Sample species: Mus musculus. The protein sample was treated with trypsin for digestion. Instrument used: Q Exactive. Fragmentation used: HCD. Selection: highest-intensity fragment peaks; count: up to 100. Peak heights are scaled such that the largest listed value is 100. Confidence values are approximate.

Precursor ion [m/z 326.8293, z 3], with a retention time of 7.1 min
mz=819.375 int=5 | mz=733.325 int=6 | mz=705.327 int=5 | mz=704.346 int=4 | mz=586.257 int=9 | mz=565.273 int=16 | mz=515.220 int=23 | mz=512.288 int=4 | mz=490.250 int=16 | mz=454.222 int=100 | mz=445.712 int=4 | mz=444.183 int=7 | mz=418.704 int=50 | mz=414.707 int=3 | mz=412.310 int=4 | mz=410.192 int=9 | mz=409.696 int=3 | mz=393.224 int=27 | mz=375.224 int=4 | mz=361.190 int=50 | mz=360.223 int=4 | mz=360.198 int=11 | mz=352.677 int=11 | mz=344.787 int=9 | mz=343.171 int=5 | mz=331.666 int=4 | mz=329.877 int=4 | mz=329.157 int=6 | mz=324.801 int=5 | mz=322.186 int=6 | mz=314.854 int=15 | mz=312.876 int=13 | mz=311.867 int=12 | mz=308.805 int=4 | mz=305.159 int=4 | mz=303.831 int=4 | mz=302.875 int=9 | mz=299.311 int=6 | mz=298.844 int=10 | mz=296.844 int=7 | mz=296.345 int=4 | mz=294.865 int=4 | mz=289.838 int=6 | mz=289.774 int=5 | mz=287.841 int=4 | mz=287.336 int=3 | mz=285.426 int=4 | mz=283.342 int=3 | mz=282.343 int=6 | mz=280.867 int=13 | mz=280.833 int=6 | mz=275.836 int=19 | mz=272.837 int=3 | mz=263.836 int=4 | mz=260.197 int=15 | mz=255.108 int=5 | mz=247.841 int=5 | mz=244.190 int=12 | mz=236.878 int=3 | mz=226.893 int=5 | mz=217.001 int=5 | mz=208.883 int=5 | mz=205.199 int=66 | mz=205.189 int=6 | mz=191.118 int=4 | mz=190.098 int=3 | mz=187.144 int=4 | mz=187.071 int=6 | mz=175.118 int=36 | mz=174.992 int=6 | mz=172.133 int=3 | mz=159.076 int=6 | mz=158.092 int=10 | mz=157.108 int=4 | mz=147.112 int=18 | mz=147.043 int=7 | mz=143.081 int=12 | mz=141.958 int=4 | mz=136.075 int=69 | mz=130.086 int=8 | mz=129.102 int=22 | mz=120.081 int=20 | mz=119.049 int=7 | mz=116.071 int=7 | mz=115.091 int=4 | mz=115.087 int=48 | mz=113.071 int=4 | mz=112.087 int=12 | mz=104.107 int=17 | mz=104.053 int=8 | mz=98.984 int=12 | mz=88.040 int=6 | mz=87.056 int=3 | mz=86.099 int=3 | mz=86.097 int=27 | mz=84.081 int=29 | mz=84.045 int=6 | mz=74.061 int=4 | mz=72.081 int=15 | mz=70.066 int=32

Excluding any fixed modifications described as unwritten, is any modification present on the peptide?
Modifications to report: none.

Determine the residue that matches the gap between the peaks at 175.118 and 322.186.
Observed 147.068, residue mass 147.068, matched to phenylalanine (F).

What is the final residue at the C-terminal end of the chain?
Arginine, written R.

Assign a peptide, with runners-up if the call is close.
AADRGDAFR
ID confidence: 0.99

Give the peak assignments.
88.040 -> immonium D, 112.087 -> immonium R-NH3, 115.087 -> a2, 120.081 -> immonium F, 143.081 -> b2, 157.108 -> y1-H2O, 158.092 -> y1-NH3, 175.118 -> y1, 305.159 -> y2-NH3, 322.186 -> y2, 329.157 -> int DRG, 343.171 -> int ADR, 352.677 -> y6-NH3²⁺, 361.190 -> y6²⁺, 393.224 -> y3, 409.696 -> y7-H2O²⁺, 410.192 -> y7-NH3²⁺, 418.704 -> y7²⁺, 444.183 -> int DRGD, 445.712 -> y8-NH3²⁺, 454.222 -> y8²⁺, 565.273 -> y5, 586.257 -> b6, 704.346 -> y6-NH3, 819.375 -> y7-NH3

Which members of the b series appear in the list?
b2 and b6.

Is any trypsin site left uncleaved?
Cleavage was missed after R4, for a total of 1.